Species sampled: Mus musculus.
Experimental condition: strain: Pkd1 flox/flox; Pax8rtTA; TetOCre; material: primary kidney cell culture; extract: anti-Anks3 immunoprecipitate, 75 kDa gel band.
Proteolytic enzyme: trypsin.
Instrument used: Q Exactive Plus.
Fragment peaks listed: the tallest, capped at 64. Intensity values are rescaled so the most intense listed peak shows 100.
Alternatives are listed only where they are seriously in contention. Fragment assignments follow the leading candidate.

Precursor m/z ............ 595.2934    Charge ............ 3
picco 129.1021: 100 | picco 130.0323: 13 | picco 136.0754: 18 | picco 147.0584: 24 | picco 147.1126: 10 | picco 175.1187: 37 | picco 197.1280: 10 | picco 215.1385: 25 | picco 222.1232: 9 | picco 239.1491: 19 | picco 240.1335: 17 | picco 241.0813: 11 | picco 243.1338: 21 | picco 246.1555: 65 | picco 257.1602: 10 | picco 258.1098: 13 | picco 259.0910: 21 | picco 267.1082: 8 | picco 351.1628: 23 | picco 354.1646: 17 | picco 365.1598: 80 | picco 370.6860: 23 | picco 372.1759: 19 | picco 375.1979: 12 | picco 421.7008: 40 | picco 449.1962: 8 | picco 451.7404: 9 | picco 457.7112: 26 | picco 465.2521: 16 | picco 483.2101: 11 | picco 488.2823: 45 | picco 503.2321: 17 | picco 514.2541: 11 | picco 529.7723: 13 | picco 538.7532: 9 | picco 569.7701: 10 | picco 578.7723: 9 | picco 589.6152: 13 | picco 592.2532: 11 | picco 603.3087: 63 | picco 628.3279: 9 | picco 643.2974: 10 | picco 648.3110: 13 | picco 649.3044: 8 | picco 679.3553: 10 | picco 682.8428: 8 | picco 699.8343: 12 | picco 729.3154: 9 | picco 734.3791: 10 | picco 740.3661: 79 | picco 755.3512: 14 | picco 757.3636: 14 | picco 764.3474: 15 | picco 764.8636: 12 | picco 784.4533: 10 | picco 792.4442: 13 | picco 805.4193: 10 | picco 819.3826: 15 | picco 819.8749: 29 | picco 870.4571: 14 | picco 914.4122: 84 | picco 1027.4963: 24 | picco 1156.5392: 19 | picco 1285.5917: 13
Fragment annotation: 175.1187 [y1]; 215.1385 [int(EL-CO)]; 239.1491 [b2-H2O]; 240.1335 [b2-NH3]; 241.0813 [int(EE-H2O)]; 243.1338 [int(EL)]; 246.1555 [y2]; 257.1602 [b2]; 258.1098 [int(QE)]; 259.0910 [int(EE)]; 354.1646 [int(ELE-H2O)]; 370.6860 [y6^2]; 372.1759 [int(ELE)]; 375.1979 [y3]; 449.1962 [y7-NH3^2]; 457.7112 [y7^2]; 488.2823 [y4]; 514.2541 [y8^2]; 569.7701 [y9-H2O^2]; 578.7723 [y9^2]; 589.6152 [p-NH3^3]; 603.3087 [y5]; 628.3279 [b5]; 643.2974 [y10^2]; 699.8343 [y11^2]; 740.3661 [y6]; 755.3512 [y12-H2O^2]; 757.3636 [b6]; 819.3826 [y13-H2O^2]; 819.8749 [y13-NH3^2]; 870.4571 [b7]; 914.4122 [y7]; 1027.4963 [y8]; 1156.5392 [y9]; 1285.5917 [y10]
ID: KQELEEIC(+71.04)HDLEAR
Certainty: very likely
Formula: C74H122N22O27S
Calculated monoisotopic mass: 1782.8570 Da
Precursor error: +0.7 ppm
Intensity explained: 61%
Observed mass: 1782.858 Da
Order not fixed by the main ion series: K1-Q2